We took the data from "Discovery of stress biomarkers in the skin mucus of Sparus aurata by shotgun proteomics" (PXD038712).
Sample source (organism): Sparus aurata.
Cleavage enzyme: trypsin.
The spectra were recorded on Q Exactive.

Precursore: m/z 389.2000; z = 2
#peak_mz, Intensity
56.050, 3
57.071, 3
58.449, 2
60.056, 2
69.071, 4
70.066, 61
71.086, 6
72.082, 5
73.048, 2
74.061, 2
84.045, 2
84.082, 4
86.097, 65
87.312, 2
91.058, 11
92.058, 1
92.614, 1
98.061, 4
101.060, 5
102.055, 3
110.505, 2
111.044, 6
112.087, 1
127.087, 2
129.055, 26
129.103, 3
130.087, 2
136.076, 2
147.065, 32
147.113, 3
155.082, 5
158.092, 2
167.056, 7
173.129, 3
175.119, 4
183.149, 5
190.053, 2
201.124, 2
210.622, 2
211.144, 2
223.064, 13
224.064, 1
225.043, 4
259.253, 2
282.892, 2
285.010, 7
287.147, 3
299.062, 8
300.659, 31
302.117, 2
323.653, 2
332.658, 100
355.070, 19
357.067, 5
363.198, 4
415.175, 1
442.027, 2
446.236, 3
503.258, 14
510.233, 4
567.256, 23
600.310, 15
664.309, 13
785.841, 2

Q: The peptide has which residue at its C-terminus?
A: Residue: arginine (R).

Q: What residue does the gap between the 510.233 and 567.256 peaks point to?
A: Measured gap 57.023 versus residue mass 57.021: a match to glycine (G).

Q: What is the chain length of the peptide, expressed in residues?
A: Number of residues: 7.

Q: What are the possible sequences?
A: IPGM(+15.99)STR (near certain)

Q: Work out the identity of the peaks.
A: 70.07 P immonium, 74.06 T immonium, 86.10 L/I immonium, 112.09 R-NH3 immonium, 127.09 internal-PG-CO, 155.08 internal-PG, 158.09 y1-NH3, 175.12 y1, 183.15 a2, 211.14 b2, 300.66 y6-CH4SO++, 302.12 internal-PGM(+15.99), 323.65 y6-H2O++, 332.66 y6++, 363.20 y3, 446.24 y4-CH4SO, 503.26 y5-CH4SO, 510.23 y4, 567.26 y5, 600.31 y6-CH4SO, 664.31 y6